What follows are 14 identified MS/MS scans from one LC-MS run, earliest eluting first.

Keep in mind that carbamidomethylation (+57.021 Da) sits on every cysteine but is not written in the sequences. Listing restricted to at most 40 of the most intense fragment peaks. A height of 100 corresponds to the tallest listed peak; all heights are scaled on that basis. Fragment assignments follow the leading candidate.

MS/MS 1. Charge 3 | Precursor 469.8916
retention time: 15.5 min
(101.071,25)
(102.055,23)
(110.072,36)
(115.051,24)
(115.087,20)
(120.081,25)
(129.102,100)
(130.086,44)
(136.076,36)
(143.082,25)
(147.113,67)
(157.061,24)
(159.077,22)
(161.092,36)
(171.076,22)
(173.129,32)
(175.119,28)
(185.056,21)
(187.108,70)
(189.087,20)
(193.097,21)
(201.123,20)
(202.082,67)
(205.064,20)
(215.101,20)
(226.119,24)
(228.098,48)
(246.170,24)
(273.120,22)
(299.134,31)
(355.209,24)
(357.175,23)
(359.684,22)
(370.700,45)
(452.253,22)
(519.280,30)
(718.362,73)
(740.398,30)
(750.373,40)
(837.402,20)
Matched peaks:
- 102.055: imm. E
- 110.072: imm. H
- 129.102: y(1)-H2O
- 130.086: y(1)-NH3
- 147.113: y(1)
- 185.056: b(2)-NH3
- 201.123: y(2)-NH3
- 202.082: b(2)
- 273.120: b(3)
- 355.209: y(3)
- 359.684: y(6)^2+
- 718.362: y(6)
Likeliest peptide: SNAAGSTTPEHHAK (0.90)
Modified residues: none | Theoretical neutral mass: 1406.6539 Da | Precursor mass error: -0.6 ppm | Measured neutral mass: 1406.653 Da

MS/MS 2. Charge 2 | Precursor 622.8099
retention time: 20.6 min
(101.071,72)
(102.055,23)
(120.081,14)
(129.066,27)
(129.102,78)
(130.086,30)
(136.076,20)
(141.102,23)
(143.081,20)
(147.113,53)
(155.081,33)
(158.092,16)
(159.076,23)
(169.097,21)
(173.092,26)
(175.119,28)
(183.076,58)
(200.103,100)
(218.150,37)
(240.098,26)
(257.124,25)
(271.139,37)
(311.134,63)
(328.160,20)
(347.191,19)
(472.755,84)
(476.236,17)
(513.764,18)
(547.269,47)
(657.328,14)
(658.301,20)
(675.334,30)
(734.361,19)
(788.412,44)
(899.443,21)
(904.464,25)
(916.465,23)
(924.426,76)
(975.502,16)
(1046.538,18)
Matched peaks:
- 101.071: imm. Q
- 102.055: a(1)
- 129.102: y(1)-H2O
- 130.086: y(1)-NH3
- 147.113: y(1)
- 173.092: a(2)
- 183.076: b(2)-H2O
- 218.150: y(2)
- 311.134: b(3)-H2O
- 328.160: int(AQQ)
- 347.191: y(3)
- 476.236: y(4)
- 513.764: y(9)-H2O^2+
- 547.269: y(5)
- 657.328: y(6)-H2O
- 658.301: y(6)-NH3
- 675.334: y(6)
- 788.412: y(7)
- 899.443: y(8)-NH3
- 916.465: y(8)
Likeliest peptide: EAQQLQAEEAK (0.99)
Modified residues: none | Theoretical neutral mass: 1243.6044 Da | Precursor mass error: +0.6 ppm | Measured neutral mass: 1243.605 Da

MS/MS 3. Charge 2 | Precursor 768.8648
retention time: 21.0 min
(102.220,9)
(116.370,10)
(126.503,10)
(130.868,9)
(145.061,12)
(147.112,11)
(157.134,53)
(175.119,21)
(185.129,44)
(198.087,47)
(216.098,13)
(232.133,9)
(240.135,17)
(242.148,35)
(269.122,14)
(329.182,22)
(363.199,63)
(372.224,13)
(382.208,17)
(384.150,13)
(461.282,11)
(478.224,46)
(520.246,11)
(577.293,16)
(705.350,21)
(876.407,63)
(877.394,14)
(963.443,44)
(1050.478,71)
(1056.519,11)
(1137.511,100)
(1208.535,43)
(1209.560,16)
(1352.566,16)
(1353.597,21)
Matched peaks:
- 145.061: int(GS)
- 157.134: a(2)
- 175.119: y(1)
- 185.129: b(2)
- 198.087: int(AGS-H2O)
- 216.098: int(AGS)
- 242.148: b(3)
- 329.182: b(4)
- 363.199: y(3)
- 382.208: b(5)-H2O
- 478.224: y(4)
- 577.293: y(5)
- 705.350: y(7)
- 876.407: y(9)
- 963.443: y(10)
- 1050.478: y(11)
- 1137.511: y(12)
- 1208.535: y(13)
Likeliest peptide: LAGSASSSGNGAVDTSR (0.99)
Modified residues: none | Theoretical neutral mass: 1535.7176 Da | Precursor mass error: -1.6 ppm | Measured neutral mass: 1535.715 Da

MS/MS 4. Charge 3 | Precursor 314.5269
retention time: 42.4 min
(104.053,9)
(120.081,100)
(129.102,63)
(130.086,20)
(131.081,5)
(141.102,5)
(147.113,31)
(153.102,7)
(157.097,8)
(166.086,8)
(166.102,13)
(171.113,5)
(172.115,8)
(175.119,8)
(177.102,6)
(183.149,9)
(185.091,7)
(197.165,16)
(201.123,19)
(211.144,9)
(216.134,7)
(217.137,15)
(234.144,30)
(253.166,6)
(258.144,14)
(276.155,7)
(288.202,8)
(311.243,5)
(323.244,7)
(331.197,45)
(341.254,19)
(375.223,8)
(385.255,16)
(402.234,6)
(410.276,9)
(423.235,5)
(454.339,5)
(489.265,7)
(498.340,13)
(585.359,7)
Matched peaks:
- 129.102: y(1)-H2O
- 130.086: y(1)-NH3
- 147.113: y(1)
- 201.123: a(2)
- 258.144: y(2)-H2O
- 276.155: y(2)
- 375.223: y(3)
- 585.359: y(5)
Likeliest peptide: DLKPLVEK (0.99)
Modified residues: none | Theoretical neutral mass: 940.5593 Da | Precursor mass error: -0.5 ppm | Measured neutral mass: 940.559 Da
Another precursor seems to contribute: KVIISAPSK, charge 3, m/z 314.87; its peaks: y(2) 234.144, y(3) 331.197, b(3) 341.254, y(4) 402.234, b(4) 454.339, y(5) 489.265

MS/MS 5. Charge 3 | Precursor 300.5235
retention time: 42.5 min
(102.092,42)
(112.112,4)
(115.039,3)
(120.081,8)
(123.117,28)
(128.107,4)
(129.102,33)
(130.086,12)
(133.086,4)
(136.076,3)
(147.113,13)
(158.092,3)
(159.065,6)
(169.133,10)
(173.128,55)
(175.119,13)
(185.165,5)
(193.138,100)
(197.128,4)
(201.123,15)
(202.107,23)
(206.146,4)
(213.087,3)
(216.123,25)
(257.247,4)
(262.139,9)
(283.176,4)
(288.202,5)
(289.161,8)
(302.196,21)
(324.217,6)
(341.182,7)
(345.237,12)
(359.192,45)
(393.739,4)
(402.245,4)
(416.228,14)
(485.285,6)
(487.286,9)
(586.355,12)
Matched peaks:
- 129.102: y(1)-H2O
- 130.086: y(1)-NH3
- 147.113: y(1)
- 173.128: a(2)
- 201.123: b(2)
- 262.139: y(2)
- 341.182: y(3)-H2O
- 359.192: y(3)
- 393.739: y(7)^2+
- 487.286: y(4)
- 586.355: y(5)
Likeliest peptide: ISLVKPDK (0.99)
Modified residues: none | Theoretical neutral mass: 898.5488 Da | Precursor mass error: -0.1 ppm | Measured neutral mass: 898.549 Da

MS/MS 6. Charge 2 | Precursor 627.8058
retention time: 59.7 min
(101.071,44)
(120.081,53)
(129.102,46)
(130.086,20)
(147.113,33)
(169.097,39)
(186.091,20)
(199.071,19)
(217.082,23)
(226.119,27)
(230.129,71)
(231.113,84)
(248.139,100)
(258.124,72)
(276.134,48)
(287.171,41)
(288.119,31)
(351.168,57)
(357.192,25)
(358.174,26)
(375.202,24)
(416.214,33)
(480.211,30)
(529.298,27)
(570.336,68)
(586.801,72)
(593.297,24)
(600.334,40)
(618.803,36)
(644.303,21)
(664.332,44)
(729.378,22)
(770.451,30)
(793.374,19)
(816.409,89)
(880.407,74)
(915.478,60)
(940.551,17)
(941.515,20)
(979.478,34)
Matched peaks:
- 101.071: a(1)
- 120.081: imm. F
- 129.102: y(1)-H2O
- 130.086: y(1)-NH3
- 147.113: y(1)
- 199.071: int(SE-H2O)
- 217.082: int(SE)
- 248.139: a(2)
- 258.124: b(2)-H2O
- 276.134: b(2)
- 287.171: y(3)-CH4SO
- 288.119: int(SEA)
- 351.168: y(3)
- 357.192: b(3)-H2O
- 358.174: b(3)-NH3
- 375.202: b(3)
- 416.214: y(4)-CH4SO
- 480.211: y(4)
- 529.298: y(5)-CH4SO
- 593.297: y(5)
- 600.334: y(6)-CH4SO
- 618.803: prec-H2O^2+
- 644.303: b(6)-H2O
- 664.332: y(6)
- 729.378: y(7)-CH4SO
- 793.374: y(7)
- 816.409: y(8)-CH4SO
- 880.407: y(8)
- 915.478: y(9)-CH4SO
- 979.478: y(9)
Likeliest peptide: QFVSEALEGM(ox)K (0.99)
Modified residues: oxidation on M10 | Theoretical neutral mass: 1253.5962 Da | Precursor mass error: +0.7 ppm | Measured neutral mass: 1253.597 Da

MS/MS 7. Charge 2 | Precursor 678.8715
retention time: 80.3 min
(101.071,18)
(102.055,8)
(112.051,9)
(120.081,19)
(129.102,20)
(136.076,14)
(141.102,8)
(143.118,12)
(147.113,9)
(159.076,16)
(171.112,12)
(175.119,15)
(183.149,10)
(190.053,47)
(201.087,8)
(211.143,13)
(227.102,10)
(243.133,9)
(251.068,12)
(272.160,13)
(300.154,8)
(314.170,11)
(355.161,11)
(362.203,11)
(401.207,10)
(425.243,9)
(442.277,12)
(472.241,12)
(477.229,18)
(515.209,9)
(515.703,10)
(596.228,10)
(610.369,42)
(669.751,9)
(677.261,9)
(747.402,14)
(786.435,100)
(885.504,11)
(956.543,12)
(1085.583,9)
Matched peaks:
- 102.055: imm. E
- 129.102: y(1)-H2O
- 147.113: y(1)
- 159.076: b(2)
- 272.160: b(3)
- 300.154: int(GLE)
- 314.170: int(LEA)
- 362.203: y(3)
- 401.207: b(4)
- 472.241: b(5)
- 477.229: y(4)
- 786.435: y(7)
- 885.504: y(8)
- 956.543: y(9)
- 1085.583: y(10)
Likeliest peptide: TGLEAVPLVDNTK (0.99)
Modified residues: none | Theoretical neutral mass: 1355.7296 Da | Precursor mass error: -0.9 ppm | Measured neutral mass: 1355.728 Da

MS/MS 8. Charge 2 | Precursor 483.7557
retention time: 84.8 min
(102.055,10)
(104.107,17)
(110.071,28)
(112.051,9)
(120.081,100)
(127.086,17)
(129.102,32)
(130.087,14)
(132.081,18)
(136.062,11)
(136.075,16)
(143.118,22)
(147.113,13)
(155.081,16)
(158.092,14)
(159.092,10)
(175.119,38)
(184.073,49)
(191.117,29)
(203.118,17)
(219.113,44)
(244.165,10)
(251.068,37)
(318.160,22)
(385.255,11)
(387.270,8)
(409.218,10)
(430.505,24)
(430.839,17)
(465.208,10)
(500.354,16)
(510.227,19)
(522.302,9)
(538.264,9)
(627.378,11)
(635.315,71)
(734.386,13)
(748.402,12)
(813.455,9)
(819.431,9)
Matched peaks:
- 102.055: imm. E
- 120.081: imm. F
- 158.092: y(1)-NH3
- 175.119: y(1)
- 191.117: a(2)
- 219.113: b(2)
- 318.160: y(5)^2+
- 409.218: y(3)
- 538.264: y(4)
- 635.315: y(5)
- 748.402: y(6)
- 819.431: y(7)
Likeliest peptide: FALPESFR (0.99)
Modified residues: none | Theoretical neutral mass: 965.4971 Da | Precursor mass error: -0.2 ppm | Measured neutral mass: 965.497 Da

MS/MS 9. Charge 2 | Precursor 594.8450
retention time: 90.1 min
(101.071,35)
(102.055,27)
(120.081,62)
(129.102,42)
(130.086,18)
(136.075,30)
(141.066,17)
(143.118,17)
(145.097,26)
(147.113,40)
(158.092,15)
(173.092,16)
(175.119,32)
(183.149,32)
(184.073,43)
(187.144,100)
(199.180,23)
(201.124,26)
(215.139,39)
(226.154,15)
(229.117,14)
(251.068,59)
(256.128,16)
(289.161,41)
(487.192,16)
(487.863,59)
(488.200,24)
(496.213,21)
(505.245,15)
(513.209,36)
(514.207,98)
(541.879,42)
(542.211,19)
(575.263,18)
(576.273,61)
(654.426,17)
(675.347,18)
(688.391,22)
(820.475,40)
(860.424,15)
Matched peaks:
- 129.102: y(1)-H2O
- 130.086: y(1)-NH3
- 141.066: b(2)-H2O
- 147.113: y(1)
- 256.128: b(3)
- 820.475: y(8)
Likeliest peptide: TGPLSVLTSSVK (0.90)
Modified residues: none | Theoretical neutral mass: 1187.6762 Da | Precursor mass error: -0.6 ppm | Measured neutral mass: 1187.675 Da

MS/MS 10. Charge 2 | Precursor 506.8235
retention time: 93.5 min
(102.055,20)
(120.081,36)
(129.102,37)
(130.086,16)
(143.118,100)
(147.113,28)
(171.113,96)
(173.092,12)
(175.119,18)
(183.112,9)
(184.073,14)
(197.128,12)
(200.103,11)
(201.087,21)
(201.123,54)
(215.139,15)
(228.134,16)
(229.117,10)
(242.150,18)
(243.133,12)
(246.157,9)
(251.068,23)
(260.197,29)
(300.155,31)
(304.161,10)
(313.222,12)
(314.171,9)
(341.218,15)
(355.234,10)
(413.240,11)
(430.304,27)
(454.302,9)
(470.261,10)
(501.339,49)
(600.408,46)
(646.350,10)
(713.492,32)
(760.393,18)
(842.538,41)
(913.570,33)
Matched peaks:
- 102.055: imm. E
- 129.102: y(1)-H2O
- 130.086: y(1)-NH3
- 143.118: a(2)
- 147.113: y(1)
- 171.113: b(2)
- 173.092: int(AE-CO)
- 201.087: int(AE)
- 215.139: int(EL-CO)
- 228.134: int(VAG)
- 242.150: int(AGI)
- 243.133: int(EL)
- 260.197: y(2)
- 300.155: b(3)
- 314.171: int(AEL)
- 341.218: int(LVAG)
- 355.234: int(AGIL)
- 413.240: b(4)
- 430.304: y(4)
- 501.339: y(5)
- 600.408: y(6)
- 713.492: y(7)
- 842.538: y(8)
- 913.570: y(9)
Likeliest peptide: VAELVAGILK (0.99)
Modified residues: none | Theoretical neutral mass: 1011.6328 Da | Precursor mass error: -0.4 ppm | Measured neutral mass: 1011.632 Da

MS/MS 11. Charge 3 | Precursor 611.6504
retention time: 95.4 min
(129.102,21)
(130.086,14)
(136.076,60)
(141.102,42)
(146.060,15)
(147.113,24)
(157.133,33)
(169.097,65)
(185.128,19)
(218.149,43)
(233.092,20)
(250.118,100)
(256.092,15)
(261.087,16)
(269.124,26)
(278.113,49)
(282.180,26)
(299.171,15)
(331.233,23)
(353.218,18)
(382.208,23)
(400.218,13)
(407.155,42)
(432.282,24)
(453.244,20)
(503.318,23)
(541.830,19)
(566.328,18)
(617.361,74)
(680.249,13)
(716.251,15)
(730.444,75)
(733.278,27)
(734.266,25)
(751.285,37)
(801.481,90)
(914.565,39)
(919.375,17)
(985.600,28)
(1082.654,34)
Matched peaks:
- 129.102: y(1)-H2O
- 130.086: y(1)-NH3
- 136.076: imm. Y
- 141.102: int(AP-CO)
- 147.113: y(1)
- 157.133: int(AL-CO)
- 169.097: int(AP)
- 185.128: int(AL)
- 218.149: y(2)
- 250.118: a(2)
- 261.087: b(2)-NH3
- 278.113: b(2)
- 282.180: int(PAL)
- 299.171: int(ALN)
- 331.233: y(3)
- 353.218: int(APAL)
- 400.218: int(LNAT)
- 407.155: b(3)
- 432.282: y(4)
- 503.318: y(5)
- 541.830: y(11)^2+
- 617.361: y(6)
- 680.249: b(6)
- 730.444: y(7)
- 733.278: b(7)-H2O
- 734.266: b(7)-NH3
- 751.285: b(7)
- 801.481: y(8)
- 914.565: y(9)
- 919.375: b(9)
- 985.600: y(10)
- 1082.654: y(11)
Likeliest peptide: NYEADSAPALALNATIAK (0.99)
Modified residues: none | Theoretical neutral mass: 1831.9316 Da | Precursor mass error: -1.2 ppm | Measured neutral mass: 1831.929 Da

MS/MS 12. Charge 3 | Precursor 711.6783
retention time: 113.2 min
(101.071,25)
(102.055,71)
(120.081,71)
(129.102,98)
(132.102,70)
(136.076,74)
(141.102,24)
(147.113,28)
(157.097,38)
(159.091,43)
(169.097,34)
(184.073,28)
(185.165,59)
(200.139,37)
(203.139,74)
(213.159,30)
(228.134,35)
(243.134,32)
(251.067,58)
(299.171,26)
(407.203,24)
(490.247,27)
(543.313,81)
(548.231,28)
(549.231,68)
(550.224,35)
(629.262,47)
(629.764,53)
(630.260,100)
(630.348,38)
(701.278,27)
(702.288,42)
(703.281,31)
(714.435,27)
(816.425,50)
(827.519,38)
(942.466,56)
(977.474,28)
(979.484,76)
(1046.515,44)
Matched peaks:
- 102.055: imm. E
- 129.102: a(2)
- 147.113: y(1)
- 157.097: b(2)
- 159.091: imm. W
- 543.313: y(5)
- 630.348: y(6)
- 816.425: y(7)
- 1046.515: y(9)
Likeliest peptide: GVEGIVNGM(ox)DVTEWSPALDK (0.90)
Modified residues: oxidation on M9 | Theoretical neutral mass: 2132.0096 Da | Precursor mass error: +1.6 ppm | Measured neutral mass: 2132.013 Da

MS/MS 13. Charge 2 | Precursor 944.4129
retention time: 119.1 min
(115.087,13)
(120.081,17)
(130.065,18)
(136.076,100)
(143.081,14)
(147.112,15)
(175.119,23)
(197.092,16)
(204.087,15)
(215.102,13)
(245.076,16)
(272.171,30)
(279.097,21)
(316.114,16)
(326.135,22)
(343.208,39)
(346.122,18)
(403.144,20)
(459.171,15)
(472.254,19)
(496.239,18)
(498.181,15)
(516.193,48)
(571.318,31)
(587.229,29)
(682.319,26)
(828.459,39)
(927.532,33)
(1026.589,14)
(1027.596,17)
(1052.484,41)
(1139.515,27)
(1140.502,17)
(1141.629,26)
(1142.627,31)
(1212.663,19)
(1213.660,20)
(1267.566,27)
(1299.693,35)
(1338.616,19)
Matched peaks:
- 115.087: a(2)
- 120.081: imm. F
- 136.076: imm. Y
- 143.081: b(2)
- 147.112: y(1)
- 316.114: int(DEA)
- 496.239: y(4)
- 682.319: y(5)
- 1052.484: y(8)
- 1139.515: y(9)
- 1267.566: y(11)
- 1338.616: y(12)
Likeliest peptide: AAYDEAGASPSWWDSFK (0.99)
Modified residues: none | Theoretical neutral mass: 1886.8111 Da | Precursor mass error: +0.1 ppm | Measured neutral mass: 1886.811 Da

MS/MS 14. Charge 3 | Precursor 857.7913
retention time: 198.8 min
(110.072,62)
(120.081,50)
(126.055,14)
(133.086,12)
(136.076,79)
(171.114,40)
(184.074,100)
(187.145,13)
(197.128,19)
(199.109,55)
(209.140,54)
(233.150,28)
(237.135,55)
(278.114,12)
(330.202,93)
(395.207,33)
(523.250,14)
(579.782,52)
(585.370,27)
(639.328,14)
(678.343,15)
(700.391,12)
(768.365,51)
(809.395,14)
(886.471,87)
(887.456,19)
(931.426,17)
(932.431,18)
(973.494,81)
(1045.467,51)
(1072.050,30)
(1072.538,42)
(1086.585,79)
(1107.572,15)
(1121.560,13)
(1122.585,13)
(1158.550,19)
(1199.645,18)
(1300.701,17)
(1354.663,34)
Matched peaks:
- 110.072: imm. H
- 120.081: imm. F
- 136.076: imm. Y
- 171.114: int(PT-CO)
- 197.128: int(VP)
- 199.109: int(PT)
- 209.140: a(2)
- 233.150: y(2)
- 237.135: b(2)
- 278.114: int(YN)
- 330.202: y(3)
- 395.207: b(4)
- 523.250: b(9)^2+
- 579.782: b(10)^2+
- 585.370: y(5)
- 639.328: b(6)
- 678.343: b(12)-NH3^2+
- 700.391: y(6)
- 768.365: b(7)
- 886.471: y(8)
- 931.426: b(8)
- 932.431: b(8) isotope
- 973.494: y(9)
- 1045.467: b(9)
- 1072.050: b(19)^2+
- 1086.585: y(10)
- 1121.560: b(20)^2+
- 1158.550: b(10)
- 1199.645: y(11)
- 1300.701: y(12)
- 1354.663: b(12)-H2O
Likeliest peptide: HVSAPFEYNLLTILSGEDRVPTL (0.90)
Modified residues: none | Theoretical neutral mass: 2570.3381 Da | Precursor mass error: +5.4 ppm | Measured neutral mass: 2570.352 Da

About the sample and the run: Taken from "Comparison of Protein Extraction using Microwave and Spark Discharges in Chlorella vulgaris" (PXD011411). Taxonomy: Chlorella vulgaris. Sample conditions: material: whole cells; treatment: spark discharge; extract: pellet; time: directly processed. Protein cleavage by trypsin. MS/MS on Q Exactive, fragmentation by HCD.